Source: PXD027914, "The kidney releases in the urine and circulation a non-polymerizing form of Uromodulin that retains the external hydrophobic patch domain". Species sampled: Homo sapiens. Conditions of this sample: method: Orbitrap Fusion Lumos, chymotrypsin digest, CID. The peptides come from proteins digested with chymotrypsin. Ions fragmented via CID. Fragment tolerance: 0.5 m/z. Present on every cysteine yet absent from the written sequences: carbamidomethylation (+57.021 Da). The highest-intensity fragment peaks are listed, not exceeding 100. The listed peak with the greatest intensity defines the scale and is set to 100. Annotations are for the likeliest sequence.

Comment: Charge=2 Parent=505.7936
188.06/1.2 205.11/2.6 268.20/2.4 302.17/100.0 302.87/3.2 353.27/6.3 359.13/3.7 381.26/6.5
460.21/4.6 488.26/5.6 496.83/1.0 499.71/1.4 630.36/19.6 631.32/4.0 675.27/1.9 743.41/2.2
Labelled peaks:
* 630.36 = y5
* 743.41 = y6 +L
* 268.20 = b3 +GPL
* 381.26 = b4 +L
* 460.21 = b5-H2O
* 353.27 = a4
* 631.32 = y5 isotope
Match: GPLLPNRPF - 0.70
Precursor neutral mass: 1009.573 Da